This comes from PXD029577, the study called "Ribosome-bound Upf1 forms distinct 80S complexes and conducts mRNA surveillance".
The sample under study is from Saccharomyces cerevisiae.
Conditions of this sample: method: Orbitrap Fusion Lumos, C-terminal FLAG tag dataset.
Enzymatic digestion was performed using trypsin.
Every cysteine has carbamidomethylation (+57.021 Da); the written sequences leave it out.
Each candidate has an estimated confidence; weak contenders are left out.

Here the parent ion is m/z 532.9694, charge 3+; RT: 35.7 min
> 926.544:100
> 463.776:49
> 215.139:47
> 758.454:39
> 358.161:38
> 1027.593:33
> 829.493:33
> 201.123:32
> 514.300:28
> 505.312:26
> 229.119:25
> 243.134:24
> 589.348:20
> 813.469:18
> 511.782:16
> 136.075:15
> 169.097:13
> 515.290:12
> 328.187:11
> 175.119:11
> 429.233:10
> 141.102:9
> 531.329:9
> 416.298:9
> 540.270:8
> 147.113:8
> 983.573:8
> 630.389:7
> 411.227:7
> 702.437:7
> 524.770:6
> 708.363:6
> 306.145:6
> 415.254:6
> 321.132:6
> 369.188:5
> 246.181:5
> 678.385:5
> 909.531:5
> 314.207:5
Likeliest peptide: LEDLVTPAGAVDLKR, 99%
PTMs: none
Formula: C70H121N19O23
Calculated monoisotopic mass: 1595.8883 Da
Precursor error: -1.2 ppm
Share of listed intensity explained: 74%
Backbone bonds with an ion: 10 of 14
Source protein: Sulfite reductase [NADPH] flavoprotein component (MET10, P39692)
Residues: 767-781
Protein's organism: Saccharomyces cerevisiae
Neutral mass: 1595.886 Da
Order taken from the database: L1-E2, L4-V5, G9-A10, L13-K14
Peak assignments: y9 at 926.544, y9(2+) at 463.776, a2 at 215.139, y7 at 758.454, b3 at 358.161, y10 at 1027.593, y8 at 829.493, int(VT) at 201.123, y10(2+) at 514.300, int(DL) at 229.119, b2 at 243.134, int(PA) at 169.097, int(DLV) at 328.187, y1 at 175.119, int(DLVT) at 429.233, int(PA-28) at 141.102, y4 at 531.329, y3 at 416.298, y5 at 630.389, y8(2+) at 415.254, int(LVT) at 314.207